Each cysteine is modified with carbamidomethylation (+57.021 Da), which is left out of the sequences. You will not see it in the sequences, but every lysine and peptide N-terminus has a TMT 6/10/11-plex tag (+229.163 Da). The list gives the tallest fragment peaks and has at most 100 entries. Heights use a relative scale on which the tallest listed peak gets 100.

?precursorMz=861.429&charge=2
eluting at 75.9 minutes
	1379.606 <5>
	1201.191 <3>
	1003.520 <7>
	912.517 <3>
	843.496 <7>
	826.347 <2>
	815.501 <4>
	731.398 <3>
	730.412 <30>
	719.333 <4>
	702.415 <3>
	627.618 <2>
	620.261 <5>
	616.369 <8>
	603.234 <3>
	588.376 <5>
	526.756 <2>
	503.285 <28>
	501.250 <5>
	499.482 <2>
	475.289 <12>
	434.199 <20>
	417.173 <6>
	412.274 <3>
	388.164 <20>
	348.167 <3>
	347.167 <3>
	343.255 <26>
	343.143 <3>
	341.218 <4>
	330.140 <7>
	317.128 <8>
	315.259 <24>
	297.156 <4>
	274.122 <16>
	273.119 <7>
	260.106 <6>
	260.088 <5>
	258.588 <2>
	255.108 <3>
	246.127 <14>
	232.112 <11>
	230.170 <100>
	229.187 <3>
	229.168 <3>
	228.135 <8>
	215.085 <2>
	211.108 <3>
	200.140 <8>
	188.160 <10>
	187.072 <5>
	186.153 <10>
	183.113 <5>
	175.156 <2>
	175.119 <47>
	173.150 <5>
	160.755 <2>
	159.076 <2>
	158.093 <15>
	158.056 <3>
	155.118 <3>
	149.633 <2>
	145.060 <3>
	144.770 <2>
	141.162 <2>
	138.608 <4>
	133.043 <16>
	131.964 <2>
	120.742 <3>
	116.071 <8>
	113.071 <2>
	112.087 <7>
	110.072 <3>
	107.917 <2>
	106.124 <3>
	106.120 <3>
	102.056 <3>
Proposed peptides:
1. LCLNICVGESGDR (prob. 0.99)
Modifications: only the fixed ones; Cleavages seen: 10 of 12; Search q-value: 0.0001; From protein: Large ribosomal subunit protein uL5 (RPL11, P62913); Precursor neutral mass: 1720.843 Da
Fragment ions: 102.056 immonium E, 112.087 immonium R-NH3, 133.043 immonium C(cam), 145.060 internal SG, 158.093 y1-NH3, 159.076 internal GE-CO, 175.119 y1, 187.072 internal GE, 200.140 internal LN-CO, 228.135 internal LN, 230.170 intact tag, 232.112 internal CV-CO, 246.127 internal CL-CO, 260.088 internal SGD, 260.106 internal CV, 273.119 y2-NH3, 274.122 internal CL, 315.259 a1, 317.128 internal CVG, 330.140 y3-NH3, 341.218 internal LNI, 343.255 b1, 347.167 y3, 388.164 internal CLN, 417.173 y4-NH3, 434.199 y4, 475.289 a2, 501.250 internal CLNI, 503.285 b2, 588.376 a3, 603.234 y6-NH3, 616.369 b3, 620.261 y6, 702.415 a4, 719.333 y7, 730.412 b4, 815.501 a5, 843.496 b5, 1003.520 b6, 1379.606 y12

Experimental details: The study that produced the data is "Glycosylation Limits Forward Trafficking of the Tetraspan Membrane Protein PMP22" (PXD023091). This one is from Homo sapiens. Experimental condition: strain: HEK293; material: cell lysate; treatment: anti-myc co-immunoprecipitation (PMP22 bait); extract: anti-myc immunoprecipitate; method: TMT 6-plex, MudPIT LC-MS/MS. The protease here was trypsin. Dissociation method: HCD.